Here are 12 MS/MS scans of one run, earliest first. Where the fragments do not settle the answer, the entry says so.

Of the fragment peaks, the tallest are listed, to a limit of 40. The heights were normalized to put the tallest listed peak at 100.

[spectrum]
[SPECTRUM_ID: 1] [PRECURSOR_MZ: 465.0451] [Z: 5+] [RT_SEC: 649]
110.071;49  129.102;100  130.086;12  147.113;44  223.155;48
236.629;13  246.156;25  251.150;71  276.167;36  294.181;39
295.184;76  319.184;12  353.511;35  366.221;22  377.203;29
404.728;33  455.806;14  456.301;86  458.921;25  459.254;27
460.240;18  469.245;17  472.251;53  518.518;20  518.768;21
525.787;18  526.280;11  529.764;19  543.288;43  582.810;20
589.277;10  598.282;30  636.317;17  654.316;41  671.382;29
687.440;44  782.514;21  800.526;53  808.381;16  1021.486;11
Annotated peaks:
- 246.156: y_2
- 472.251: y_4
- 236.629: y_4^2
- 543.288: y_5
- 671.382: y_6
- 404.728: y_7^2
- 469.245: y_8^2
- 525.787: y_9^2
- 582.810: y_10^2
- 460.240: y_12^3
- 251.150: b_2
- 529.764: b_9^2
- 353.511: b_9^3
- 636.317: b_11^2
- 223.155: a_2
- 110.071: immonium H
Peptide call: HLPGVKHC(+71.04)DVNIEHKAPEAR
Posterior probability: 65%
Not ruled out: nothing close

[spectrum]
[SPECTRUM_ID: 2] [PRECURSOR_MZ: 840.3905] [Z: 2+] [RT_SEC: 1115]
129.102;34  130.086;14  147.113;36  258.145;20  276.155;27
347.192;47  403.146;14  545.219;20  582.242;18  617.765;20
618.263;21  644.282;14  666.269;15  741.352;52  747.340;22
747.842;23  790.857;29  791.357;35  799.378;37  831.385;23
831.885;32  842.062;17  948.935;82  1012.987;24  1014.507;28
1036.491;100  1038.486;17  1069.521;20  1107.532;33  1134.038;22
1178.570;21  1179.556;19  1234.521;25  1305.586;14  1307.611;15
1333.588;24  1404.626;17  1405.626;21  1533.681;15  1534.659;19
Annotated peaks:
- 147.113: y_1
- 276.155: y_2
- 347.192: y_3
- 1036.491: y_10
- 1107.532: y_11
- 1178.570: y_12
- 1307.611: y_13
- 747.340: y_15^2
- 790.857: y_16^2
- 1234.521: b_13
- 1333.588: b_14
- 1404.626: b_15
- 1533.681: b_16
- 129.102: y_1-H2O
- 130.086: y_1-NH3
- 258.145: y_2-H2O
- 1305.586: a_14
- 831.385: precursor-H2O^2
- 831.885: precursor-NH3^2
- 403.146: internal SGEE
- 747.842: y_15^2 isotope
- 791.357: y_16^2 isotope
- 1405.626: b_15 isotope
Peptide call: VSGEEAAPAAEEAVAEK plus a sodium ion in place of a proton (+21.982 Da), site not determined
Posterior probability: 90%
Not ruled out: nothing close
Organism: Akkermansia muciniphila

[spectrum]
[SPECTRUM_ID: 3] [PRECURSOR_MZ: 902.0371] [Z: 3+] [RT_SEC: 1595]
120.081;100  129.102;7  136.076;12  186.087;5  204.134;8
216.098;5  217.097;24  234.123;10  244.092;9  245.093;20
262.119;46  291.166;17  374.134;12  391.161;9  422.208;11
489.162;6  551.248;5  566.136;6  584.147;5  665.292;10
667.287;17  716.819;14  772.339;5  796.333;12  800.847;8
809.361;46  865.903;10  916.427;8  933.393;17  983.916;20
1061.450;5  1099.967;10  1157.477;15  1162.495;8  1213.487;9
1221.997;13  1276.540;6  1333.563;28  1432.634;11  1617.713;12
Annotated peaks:
- 204.134: y_2
- 291.166: y_3
- 422.208: y_4
- 551.248: y_5
- 665.292: y_6
- 796.333: y_7
- 1099.967: y_20^2
- 1157.477: y_21^2
- 1221.997: y_22^2
- 262.119: b_2
- 391.161: b_3
- 129.102: y_1-H2O
- 1213.487: y_22-NH3^2
- 245.093: b_2-NH3
- 374.134: b_3-NH3
- 489.162: b_4-NH3
- 234.123: a_2
- 186.087: internal GQ
- 216.098: internal NT
- 244.092: internal NE
- 120.081: immonium F
- 136.076: immonium Y
Peptide call: FNEDCYCT(-18.01)IGQVGNTQH(+15.99)MNEMSGK
Posterior probability: 25%
Not ruled out: FNEDCYCT(-18.01)IGQVGNTQHM(+15.99)NEMSGK (5%); FNEDCYCTIGQVGNT(-18.01)QHM(+15.99)NEMSGK (5%)

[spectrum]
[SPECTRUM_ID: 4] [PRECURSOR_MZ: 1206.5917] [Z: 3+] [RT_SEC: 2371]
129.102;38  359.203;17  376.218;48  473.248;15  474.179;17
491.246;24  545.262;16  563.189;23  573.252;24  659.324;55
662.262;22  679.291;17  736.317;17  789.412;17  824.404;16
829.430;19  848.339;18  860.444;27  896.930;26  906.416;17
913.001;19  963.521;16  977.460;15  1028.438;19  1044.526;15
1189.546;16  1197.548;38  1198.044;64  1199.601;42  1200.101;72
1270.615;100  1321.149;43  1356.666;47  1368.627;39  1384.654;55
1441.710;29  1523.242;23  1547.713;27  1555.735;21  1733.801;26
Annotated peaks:
- 376.218: y_4
- 491.246: y_5
- 789.412: y_8
- 860.444: y_9
- 913.001: y_18^2
- 963.521: y_19^2
- 1199.601: y_23^2
- 1321.149: y_26^2
- 1356.666: y_27^2
- 1441.710: y_29^2
- 1523.242: y_30^2
- 474.179: b_5
- 573.252: b_6
- 736.317: b_7
- 906.416: b_9
- 977.460: b_10
- 129.102: y_1-H2O
- 1555.735: b_31-NH3^2
- 1200.101: y_23^2 isotope
Peptide call: ASGEEVYGLAGGEPEMDTPENIKQAAIAALNN(+0.98)GATK
Posterior probability: 90%
Not ruled out: nothing close
Mass error: +9.1 ppm
Organism: Akkermansia muciniphila
Stretches of unproven order: A1-E5, G8-L9, G11-E13, P14-D17, P19-I27, A29-N31, G33-K36

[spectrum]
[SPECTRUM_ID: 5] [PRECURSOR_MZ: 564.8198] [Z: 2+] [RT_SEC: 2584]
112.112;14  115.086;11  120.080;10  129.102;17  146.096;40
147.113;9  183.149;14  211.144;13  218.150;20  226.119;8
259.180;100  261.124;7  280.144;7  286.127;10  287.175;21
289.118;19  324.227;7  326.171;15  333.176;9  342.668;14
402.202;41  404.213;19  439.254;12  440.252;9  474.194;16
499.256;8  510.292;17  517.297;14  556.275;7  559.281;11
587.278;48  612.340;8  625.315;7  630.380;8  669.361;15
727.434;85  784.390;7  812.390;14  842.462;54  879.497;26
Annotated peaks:
- 147.113: y_1
- 218.150: y_2
- 333.176: y_3
- 404.213: y_4
- 517.297: y_5
- 630.380: y_6
- 727.434: y_7
- 842.462: y_8
- 287.175: b_2
- 402.202: b_3
- 499.256: b_4
- 612.340: b_5
- 129.102: y_1-H2O
- 112.112: a_1
- 259.180: a_2
- 183.149: internal PL-CO
- 211.144: internal PL
- 324.227: internal PLI
- 326.171: internal DPL
- 439.254: internal DPLI
- 510.292: internal PLIAD
- 120.080: immonium F
Peptide call: (+26.02)-LFDPLIADAK
Posterior probability: 90%
Not ruled out: nothing close
Mass error: +2.1 ppm
Organism: Akkermansia muciniphila
Stretches of unproven order: L1-F2

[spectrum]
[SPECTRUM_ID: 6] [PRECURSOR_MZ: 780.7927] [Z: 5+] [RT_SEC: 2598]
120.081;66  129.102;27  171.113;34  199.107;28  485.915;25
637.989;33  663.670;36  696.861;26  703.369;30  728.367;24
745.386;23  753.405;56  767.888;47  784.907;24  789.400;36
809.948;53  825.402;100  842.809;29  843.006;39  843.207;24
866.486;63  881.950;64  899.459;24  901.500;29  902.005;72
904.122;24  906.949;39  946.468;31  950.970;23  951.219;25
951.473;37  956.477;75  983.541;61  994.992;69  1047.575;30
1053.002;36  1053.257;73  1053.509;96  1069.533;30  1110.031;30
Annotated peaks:
- 703.369: y_11^2
- 767.888: y_12^2
- 825.402: y_13^2
- 881.950: y_14^2
- 946.468: y_15^2
- 994.992: y_16^2
- 663.670: y_16^3
- 1110.031: y_18^2
- 728.367: b_14^2
- 485.915: b_14^3
- 784.907: b_15^2
- 956.477: b_18^2
- 637.989: b_18^3
- 1069.533: b_20^2
- 789.400: b_22^3
Peptide call: VPSGMHARPSVHQALLDDPELDEEISRIC(+71.04)MDVLR
Posterior probability: 30%
Not ruled out: nothing close

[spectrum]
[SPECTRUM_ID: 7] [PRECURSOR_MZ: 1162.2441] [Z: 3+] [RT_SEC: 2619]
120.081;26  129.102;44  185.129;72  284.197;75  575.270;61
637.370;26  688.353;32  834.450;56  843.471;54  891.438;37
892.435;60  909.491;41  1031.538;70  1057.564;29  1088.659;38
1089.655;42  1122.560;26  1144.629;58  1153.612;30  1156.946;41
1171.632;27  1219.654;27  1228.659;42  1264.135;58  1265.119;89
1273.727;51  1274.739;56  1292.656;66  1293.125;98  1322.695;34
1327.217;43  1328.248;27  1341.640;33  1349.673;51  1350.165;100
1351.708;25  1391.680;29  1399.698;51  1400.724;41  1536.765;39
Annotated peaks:
- 1273.727: y_12
- 637.370: y_12^2
- 185.129: b_2
- 284.197: b_3
- 575.270: b_6
- 688.353: b_7
- 129.102: y_1-H2O
- 120.081: immonium F
- 1274.739: y_12 isotope
Peptide call: IAVMGCIVNGPGEMADADFGYVGGAPNKINLYVK isolated at M+1
Posterior probability: 45%
Not ruled out: IAVMGCIVN(+0.98)GPGEMADADFGYVGGAPNKINLYVK (15%)

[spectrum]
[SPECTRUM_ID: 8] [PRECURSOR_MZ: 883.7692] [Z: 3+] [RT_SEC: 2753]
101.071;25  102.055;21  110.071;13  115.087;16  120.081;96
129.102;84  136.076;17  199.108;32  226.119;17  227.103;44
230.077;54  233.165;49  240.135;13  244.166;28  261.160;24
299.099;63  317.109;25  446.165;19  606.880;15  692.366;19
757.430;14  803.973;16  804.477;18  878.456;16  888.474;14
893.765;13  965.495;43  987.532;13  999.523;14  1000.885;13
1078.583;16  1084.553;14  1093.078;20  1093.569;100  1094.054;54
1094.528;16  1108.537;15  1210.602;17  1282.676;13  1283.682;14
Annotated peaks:
- 244.166: y_2
- 692.366: y_6
- 878.456: y_8
- 965.495: y_9
- 1078.583: y_10
- 1282.676: y_12
- 1093.078: y_21^2
- 230.077: b_2
- 317.109: b_3
- 129.102: y_1-H2O
- 1084.553: y_21-NH3^2
- 299.099: b_3-H2O
- 446.165: b_4-H2O
- 102.055: immonium E
- 120.081: immonium F
- 1283.682: y_12 isotope
Peptide call: NDSFPDTGFKGTVGFISSVAEFTPK isolated at M+1
Posterior probability: 90%
Not ruled out: nothing close
Organism: Akkermansia muciniphila
Stretches of unproven order: N1-D2, P5-V13, G14-F15, S18-V19, A20-T23, P24-K25

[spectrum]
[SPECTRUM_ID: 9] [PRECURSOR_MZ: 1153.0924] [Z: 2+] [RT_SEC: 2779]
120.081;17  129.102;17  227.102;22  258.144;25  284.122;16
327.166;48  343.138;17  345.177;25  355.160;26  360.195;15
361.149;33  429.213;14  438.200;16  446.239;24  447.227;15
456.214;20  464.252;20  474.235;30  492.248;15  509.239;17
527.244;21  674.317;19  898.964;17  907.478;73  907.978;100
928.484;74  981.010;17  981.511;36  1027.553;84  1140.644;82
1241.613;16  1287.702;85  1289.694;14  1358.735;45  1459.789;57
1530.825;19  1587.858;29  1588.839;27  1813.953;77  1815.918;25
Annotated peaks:
- 928.484: y_9
- 1027.553: y_10
- 1140.644: y_11
- 1287.702: y_12
- 1358.735: y_13
- 1459.789: y_14
- 1530.825: y_15
- 1587.858: y_16
- 1813.953: y_18
- 907.478: y_18^2
- 981.010: y_19^2
- 258.144: b_3
- 345.177: b_4
- 492.248: b_5
- 898.964: y_18-NH3^2
- 327.166: b_4-H2O
- 474.235: b_5-H2O
- 464.252: a_5
- 227.102: internal PE
- 284.122: internal PEG
- 355.160: internal PEGA
- 527.244: internal PEGATA
- 120.081: immonium F
- 907.978: y_18^2 isotope
- 981.511: y_19^2 isotope
Peptide call: SGISFPEGATAFLVNGN(-17.03)SSLVVR
Posterior probability: 35%
Not ruled out: SGISFPEGATAFLVN(-17.03)GNSSLVVR (35%)

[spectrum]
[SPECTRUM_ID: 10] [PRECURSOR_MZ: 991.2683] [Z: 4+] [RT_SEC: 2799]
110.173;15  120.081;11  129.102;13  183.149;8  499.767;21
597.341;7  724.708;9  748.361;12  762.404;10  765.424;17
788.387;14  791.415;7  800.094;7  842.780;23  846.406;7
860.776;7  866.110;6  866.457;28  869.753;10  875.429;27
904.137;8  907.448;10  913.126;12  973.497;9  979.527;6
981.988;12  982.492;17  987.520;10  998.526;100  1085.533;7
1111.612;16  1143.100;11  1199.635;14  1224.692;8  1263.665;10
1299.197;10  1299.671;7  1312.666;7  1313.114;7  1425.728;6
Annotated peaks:
- 788.387: y_7
- 998.526: y_9
- 499.767: y_9^2
- 1111.612: y_10
- 1224.692: y_11
- 875.429: b_25^3
- 913.126: b_26^3
- 1425.728: b_27^2
- 120.081: immonium F
Peptide call: MDRTGANFNNVLDDIHNKLGANAAAILIPIGAEDQLR isolated at M+1
Posterior probability: 50%
Not ruled out: nothing close

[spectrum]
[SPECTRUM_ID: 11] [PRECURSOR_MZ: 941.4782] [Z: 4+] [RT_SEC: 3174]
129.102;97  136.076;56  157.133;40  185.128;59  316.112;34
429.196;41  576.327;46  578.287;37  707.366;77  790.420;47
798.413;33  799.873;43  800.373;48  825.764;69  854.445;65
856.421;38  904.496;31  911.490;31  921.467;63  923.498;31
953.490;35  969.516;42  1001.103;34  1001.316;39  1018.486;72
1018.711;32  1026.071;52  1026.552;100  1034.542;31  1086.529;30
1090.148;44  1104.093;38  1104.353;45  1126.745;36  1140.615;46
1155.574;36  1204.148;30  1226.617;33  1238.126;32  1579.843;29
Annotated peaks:
- 576.327: y_5
- 707.366: y_6
- 921.467: y_8
- 1034.542: y_9
- 1579.843: y_14
- 790.420: y_14^2
- 969.516: y_17^2
- 1026.071: y_18^2
- 1204.148: y_22^2
- 798.413: b_7
- 911.490: b_8
- 1155.574: b_10
- 578.287: b_10^2
- 1226.617: b_11
- 799.873: b_15^2
- 856.421: b_16^2
- 129.102: y_1-H2O
- 316.112: internal DEA
- 429.196: internal LDEA
- 136.076: immonium Y
- 800.373: b_15^2 isotope
Peptide call: EALREAQLDEAEGADILMVKPATLYLDVMAAMRK isolated at M+1
Posterior probability: 40%
Not ruled out: nothing close

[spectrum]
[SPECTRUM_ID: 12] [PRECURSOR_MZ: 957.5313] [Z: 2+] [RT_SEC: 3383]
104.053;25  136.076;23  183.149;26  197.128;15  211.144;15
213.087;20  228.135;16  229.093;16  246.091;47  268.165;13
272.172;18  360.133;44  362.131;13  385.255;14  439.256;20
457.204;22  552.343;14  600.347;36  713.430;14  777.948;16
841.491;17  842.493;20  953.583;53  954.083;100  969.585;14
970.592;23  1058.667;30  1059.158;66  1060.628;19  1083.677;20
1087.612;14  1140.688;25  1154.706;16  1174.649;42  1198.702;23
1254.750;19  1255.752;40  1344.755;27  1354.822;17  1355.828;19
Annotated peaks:
- 272.172: y_2
- 385.255: y_3
- 1087.612: y_9
- 1174.649: y_10
- 1344.755: y_12
- 777.948: y_14^2
- 213.087: b_2
- 457.204: b_4
Peptide call: (+26.02)-ADFPLGLSFDDVLLLPR
Posterior probability: 80%
Not ruled out: nothing close

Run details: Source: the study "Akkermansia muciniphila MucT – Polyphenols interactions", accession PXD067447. Sample origin: Akkermansia muciniphila ATCC BAA-835. Sample conditions: strain: MucT (ATCC BAA-835); material: cells; medium: basal medium; treatment: vehicle control; time: 21 h. Protease used: trypsin. Precursors were fragmented using HCD; instrument: Orbitrap Exploris 480.